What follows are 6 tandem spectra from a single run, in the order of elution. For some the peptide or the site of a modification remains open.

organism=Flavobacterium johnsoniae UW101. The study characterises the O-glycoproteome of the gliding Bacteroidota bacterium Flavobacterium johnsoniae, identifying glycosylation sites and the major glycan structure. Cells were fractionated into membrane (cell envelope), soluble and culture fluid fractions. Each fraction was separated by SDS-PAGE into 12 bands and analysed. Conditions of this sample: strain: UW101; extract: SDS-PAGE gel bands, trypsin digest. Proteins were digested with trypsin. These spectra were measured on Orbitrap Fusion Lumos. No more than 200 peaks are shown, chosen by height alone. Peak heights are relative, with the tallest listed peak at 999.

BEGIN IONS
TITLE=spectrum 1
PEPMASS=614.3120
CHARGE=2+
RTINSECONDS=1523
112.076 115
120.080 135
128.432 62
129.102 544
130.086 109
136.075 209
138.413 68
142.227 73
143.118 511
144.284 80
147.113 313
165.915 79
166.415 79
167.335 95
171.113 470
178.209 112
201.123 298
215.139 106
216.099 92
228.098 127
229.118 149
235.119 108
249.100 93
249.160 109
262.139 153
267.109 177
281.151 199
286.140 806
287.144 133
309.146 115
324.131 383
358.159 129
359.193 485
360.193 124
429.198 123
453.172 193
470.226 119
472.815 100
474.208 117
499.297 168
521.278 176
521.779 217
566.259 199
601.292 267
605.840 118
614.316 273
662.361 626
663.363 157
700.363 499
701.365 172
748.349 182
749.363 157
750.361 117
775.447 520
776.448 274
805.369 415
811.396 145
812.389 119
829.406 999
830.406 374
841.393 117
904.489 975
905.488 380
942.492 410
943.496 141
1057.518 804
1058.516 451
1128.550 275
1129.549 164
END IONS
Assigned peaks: 129.10 [y1-18]; 130.09 [y1-17]; 143.12 [a2]; 147.11 [y1]; 171.11 [b2]; 201.12 [internal DL-28]; 229.12 [internal DL]; 262.14 [y2]; 286.14 [b3]; 287.14 [b3 13C]; 358.16 [internal DLE]; 359.19 [y3]; 360.19 [y3 13C]; 429.20 [internal ADLE]; 470.23 [y4-17]; 601.29 [y5]; 614.32 [p(2+)]; 700.36 [y6]; 701.37 [y6 13C]; 811.40 [y7-18]; 829.41 [y7]; 830.41 [y7 13C]; 942.49 [y8]; 943.50 [y8 13C]; 1057.52 [y9]; 1058.52 [y9 13C]; 1128.55 [y10]; 1129.55 [y10 13C]
Call: VADLEVNQPDK - 99%
Likely co-fragmented peptide: DAHEIYQVPR (2+), giving 324.13 [b3]; 453.17 [b4]; 499.30 [y4]; 566.26 [b5]; 662.36 [y5]; 775.45 [y6]; 904.49 [y7]

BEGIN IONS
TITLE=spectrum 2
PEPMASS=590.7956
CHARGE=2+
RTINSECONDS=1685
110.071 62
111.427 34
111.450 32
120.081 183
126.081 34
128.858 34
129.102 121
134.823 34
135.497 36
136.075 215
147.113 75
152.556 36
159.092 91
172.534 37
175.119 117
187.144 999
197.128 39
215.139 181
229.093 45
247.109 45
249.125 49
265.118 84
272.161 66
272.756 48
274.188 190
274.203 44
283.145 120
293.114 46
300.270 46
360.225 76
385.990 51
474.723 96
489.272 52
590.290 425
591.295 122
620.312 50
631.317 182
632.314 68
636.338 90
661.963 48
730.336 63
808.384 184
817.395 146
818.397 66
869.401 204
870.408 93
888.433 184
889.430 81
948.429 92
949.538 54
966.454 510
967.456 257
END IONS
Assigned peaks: 120.08 [imm(F)]; 129.10 [y1-18]; 147.11 [y1]; 187.14 [a2]; 197.13 [b2-18]; 215.14 [b2]; 272.16 [b3]; 360.23 [y3]; 474.72 [y9-18(2+)]; 489.27 [y4]; 636.34 [y5]; 808.38 [y7]; 966.45 [y9]; 967.46 [y9 13C]
Call: TLGTGDFENVK - 99%

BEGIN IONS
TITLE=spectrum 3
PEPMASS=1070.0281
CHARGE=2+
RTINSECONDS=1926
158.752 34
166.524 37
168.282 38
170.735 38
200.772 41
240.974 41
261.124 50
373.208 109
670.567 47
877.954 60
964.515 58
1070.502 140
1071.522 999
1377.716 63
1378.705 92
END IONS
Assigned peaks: 373.21 [y3]; 964.52 [y8]; 1377.72 [y11]
Call: TGQTPYNWQVTNFTKPEK - 60%

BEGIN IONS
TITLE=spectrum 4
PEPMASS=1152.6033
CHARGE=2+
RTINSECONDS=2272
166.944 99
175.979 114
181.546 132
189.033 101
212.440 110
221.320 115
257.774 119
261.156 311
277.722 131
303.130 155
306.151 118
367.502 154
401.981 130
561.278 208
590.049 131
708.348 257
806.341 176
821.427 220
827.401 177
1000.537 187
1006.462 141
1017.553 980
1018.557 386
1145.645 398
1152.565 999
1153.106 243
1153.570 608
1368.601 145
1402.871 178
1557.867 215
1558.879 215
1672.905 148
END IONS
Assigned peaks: 261.16 [y2]; 303.13 [b4]; 561.28 [y4]; 708.35 [y5]; 821.43 [y6]; 1000.54 [y8-17]; 1017.55 [y8]; 1018.56 [y8 13C]; 1145.65 [y9]; 1557.87 [y13]; 1558.88 [y13 13C]
Call: ASGSTTGANGEILKPVIFNWNK - 90%

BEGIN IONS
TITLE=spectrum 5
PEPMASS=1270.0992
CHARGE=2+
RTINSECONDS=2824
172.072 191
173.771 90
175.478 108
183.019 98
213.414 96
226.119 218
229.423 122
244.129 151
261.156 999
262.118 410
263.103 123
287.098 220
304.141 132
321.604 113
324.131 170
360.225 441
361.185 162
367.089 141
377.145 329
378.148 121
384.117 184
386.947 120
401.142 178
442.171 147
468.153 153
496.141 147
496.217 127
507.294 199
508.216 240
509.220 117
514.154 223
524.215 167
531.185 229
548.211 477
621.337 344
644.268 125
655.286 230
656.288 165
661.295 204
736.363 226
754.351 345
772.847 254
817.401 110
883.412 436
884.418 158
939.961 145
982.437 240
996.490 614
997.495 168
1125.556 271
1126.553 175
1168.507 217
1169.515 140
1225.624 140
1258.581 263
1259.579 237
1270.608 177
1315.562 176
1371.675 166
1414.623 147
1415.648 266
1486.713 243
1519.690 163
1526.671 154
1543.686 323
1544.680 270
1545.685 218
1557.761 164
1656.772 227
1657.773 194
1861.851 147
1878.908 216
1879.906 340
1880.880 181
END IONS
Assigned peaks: 172.07 [internal NG]; 244.13 [y2-17]; 261.16 [y2]; 262.12 [b2]; 263.10 [internal DF]; 287.10 [internal NGD]; 324.13 [internal HAD]; 360.23 [y3]; 361.19 [internal NFV]; 377.15 [internal FDN]; 378.15 [internal FDN 13C]; 401.14 [internal NNGD]; 507.29 [y4]; 508.22 [internal PSHAD]; 509.22 [internal PSHAD 13C]; 524.22 [internal FDNF]; 531.19 [b5-17]; 548.21 [b5]; 621.34 [y5]; 644.27 [b6-17]; 655.29 [internal PSHADF]; 656.29 [internal PSHADF 13C]; 661.30 [b6]; 736.36 [y6]; 939.96 [y16(2+)]; 982.44 [b9]; 996.49 [y17(2+)]; 1125.56 [y9]; 1126.55 [y9 13C]; 1168.51 [b11]; 1169.52 [b11 13C]; 1315.56 [b12]; 1414.62 [b13]; 1486.71 [y12]; 1526.67 [b14-17]; 1543.69 [b14]; 1544.68 [b14 13C]; 1545.69 [b14 13C2]; 1557.76 [y13]; 1656.77 [b15]; 1657.77 [b15 13C]; 1878.91 [y16]; 1879.91 [y16 13C]
Call: FNNGDIPSHADFVEIFDNFVNK - 99%

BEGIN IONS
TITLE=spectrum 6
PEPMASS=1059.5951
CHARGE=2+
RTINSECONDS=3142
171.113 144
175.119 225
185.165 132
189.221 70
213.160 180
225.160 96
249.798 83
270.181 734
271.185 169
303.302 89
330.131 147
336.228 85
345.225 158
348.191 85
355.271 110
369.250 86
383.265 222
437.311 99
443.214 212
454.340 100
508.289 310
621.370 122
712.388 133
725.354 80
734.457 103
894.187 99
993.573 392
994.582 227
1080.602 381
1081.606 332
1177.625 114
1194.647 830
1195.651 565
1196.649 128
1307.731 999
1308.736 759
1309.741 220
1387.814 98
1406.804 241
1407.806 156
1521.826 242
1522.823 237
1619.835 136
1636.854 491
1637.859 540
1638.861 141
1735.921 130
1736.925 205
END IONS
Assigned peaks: 171.11 [b2]; 175.12 [y1]; 185.17 [internal LV-28]; 213.16 [internal LV]; 270.18 [b3]; 271.19 [b3 13C]; 330.13 [internal VDD]; 345.23 [y3]; 348.19 [internal IYA]; 355.27 [a4]; 383.27 [b4]; 443.21 [internal LVDD]; 508.29 [y4]; 621.37 [y5]; 712.39 [b7]; 734.46 [y6]; 993.57 [y9]; 994.58 [y9 13C]; 1080.60 [y10]; 1081.61 [y10 13C]; 1177.63 [y11-17]; 1194.65 [y11]; 1195.65 [y11 13C]; 1196.65 [y11 13C2]; 1307.73 [y12]; 1308.74 [y12 13C]; 1309.74 [y12 13C2]; 1406.80 [y13]; 1407.81 [y13 13C]; 1521.83 [y14]; 1522.82 [y14 13C]; 1619.84 [y15-17]; 1636.85 [y15]; 1637.86 [y15 13C]; 1638.86 [y15 13C2]; 1735.92 [y16]; 1736.93 [y16 13C]
Call: GLVLVDDVLNSGTTLIYAVR - 99%